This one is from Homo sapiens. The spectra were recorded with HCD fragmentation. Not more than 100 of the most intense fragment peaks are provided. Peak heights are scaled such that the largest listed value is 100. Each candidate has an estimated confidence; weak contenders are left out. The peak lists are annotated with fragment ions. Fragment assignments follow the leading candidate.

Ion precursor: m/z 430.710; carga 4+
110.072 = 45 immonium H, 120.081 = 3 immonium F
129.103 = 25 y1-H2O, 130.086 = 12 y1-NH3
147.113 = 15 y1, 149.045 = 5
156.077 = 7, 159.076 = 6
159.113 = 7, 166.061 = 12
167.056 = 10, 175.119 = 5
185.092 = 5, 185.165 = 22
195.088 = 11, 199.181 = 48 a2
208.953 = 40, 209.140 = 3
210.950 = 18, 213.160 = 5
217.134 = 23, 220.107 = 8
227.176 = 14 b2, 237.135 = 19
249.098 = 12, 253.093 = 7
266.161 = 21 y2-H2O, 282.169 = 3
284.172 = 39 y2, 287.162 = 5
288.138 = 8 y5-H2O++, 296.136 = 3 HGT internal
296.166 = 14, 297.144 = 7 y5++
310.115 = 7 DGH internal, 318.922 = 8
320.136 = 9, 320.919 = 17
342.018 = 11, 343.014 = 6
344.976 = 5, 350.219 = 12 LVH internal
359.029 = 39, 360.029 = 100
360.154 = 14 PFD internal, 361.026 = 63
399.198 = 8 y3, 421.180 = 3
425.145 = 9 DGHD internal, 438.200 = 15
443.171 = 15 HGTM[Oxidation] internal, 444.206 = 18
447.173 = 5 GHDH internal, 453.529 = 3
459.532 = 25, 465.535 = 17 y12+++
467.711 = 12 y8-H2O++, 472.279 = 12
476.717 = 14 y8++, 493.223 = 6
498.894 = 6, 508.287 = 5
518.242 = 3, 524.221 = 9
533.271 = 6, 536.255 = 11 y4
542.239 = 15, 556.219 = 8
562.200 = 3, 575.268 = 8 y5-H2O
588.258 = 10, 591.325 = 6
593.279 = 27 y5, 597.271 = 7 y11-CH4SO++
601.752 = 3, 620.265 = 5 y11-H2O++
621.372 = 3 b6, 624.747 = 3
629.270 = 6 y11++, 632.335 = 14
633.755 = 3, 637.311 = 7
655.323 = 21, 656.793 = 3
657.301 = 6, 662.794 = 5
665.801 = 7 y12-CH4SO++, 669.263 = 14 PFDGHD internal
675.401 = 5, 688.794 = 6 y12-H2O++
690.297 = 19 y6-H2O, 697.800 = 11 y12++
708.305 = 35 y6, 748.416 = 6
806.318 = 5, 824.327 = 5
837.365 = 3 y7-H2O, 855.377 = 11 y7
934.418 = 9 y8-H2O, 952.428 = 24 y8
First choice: ILVHGTM[Oxidation]PFDGHDHK
Confidence in the match: 90%
Not ruled out: none
Elemental formula: C76H114N22O22S
Bonds covered: 12 of 14
Order not shown by the fragments: G5-T6